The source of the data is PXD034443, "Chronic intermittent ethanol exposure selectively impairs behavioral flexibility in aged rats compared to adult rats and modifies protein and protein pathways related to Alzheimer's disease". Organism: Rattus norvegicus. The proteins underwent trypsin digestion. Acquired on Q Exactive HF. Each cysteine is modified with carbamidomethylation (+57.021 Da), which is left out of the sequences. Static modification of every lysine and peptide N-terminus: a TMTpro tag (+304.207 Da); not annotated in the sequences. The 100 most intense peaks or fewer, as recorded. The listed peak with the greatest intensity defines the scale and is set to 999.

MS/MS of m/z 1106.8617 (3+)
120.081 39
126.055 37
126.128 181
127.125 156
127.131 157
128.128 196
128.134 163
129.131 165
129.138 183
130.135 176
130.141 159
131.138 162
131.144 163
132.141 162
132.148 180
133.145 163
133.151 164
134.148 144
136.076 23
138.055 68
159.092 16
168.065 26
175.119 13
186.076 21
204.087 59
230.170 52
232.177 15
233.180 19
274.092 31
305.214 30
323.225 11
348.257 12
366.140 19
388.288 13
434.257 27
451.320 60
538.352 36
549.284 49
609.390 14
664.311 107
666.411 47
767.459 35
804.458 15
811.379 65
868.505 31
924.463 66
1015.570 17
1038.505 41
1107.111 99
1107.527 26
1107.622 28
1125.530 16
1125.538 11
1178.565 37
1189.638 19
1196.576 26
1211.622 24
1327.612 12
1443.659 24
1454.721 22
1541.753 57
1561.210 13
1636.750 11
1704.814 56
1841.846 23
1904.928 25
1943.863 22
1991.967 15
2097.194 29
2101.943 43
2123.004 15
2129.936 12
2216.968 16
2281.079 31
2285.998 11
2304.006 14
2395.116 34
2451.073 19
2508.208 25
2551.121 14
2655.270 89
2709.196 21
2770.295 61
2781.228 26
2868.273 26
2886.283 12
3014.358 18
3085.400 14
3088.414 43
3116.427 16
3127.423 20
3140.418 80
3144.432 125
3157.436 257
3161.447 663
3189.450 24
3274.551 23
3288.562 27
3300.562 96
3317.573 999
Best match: not identified
Precursor neutral mass: 3317.563 Da